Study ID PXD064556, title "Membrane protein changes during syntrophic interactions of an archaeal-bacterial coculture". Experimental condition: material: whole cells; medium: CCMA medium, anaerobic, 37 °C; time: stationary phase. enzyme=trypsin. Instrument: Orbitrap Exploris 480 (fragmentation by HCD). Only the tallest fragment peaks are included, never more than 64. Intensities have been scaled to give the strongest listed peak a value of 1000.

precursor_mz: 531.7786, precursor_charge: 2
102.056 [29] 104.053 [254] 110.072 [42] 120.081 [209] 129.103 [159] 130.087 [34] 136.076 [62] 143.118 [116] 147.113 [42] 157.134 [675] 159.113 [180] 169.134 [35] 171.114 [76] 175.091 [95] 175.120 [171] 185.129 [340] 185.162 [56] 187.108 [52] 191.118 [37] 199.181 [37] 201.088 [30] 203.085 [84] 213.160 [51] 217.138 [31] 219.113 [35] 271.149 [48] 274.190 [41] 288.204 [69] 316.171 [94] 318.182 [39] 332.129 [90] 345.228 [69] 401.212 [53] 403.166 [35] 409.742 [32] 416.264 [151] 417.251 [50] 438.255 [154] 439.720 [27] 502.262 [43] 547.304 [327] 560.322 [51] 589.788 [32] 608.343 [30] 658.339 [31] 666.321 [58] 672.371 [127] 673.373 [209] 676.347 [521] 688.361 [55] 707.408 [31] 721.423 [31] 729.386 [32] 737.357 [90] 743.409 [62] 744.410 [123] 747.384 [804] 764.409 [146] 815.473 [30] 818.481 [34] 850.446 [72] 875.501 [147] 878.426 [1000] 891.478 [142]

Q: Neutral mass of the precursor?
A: Computed: 1061.543 Da. Method: (m/z − 1.00728) × 2.

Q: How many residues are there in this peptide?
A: Its length is 10 residues.

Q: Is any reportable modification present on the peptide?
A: No, none to report.

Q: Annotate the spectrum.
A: 175.120 -> y1 +R | 274.190 -> y2 +V | 345.228 -> y3 +A | 416.264 -> y4 +A | 547.304 -> y5 +M | 676.347 -> y6 +E | 747.384 -> y7 +A | 878.426 -> y8 +M | 439.720 -> y8^2+ | 185.129 -> b2 +AI | 316.171 -> b3 +M | 658.339 -> y6-18 | 157.134 -> a2 | 143.118 -> int. AV-28 | 171.114 -> int. AV | 175.091 -> int. MA-28 | 201.088 -> int. AE | 203.085 -> int. MA | 332.129 -> int. MAE | 403.166 -> int. AEMA | 102.056 -> Imm-E | 104.053 -> Imm-M

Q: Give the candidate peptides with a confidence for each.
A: AIMAEMAAVR (0.99)

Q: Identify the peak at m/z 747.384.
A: m/z 747.384 is assigned as y7, that is, the last 7 residues (AEMAAVR), charge 1+.

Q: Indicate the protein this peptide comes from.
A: Orotidine 5'-phosphate decarboxylase (pyrF, Q72DM8, Nitratidesulfovibrio vulgaris), residues 225 to 234.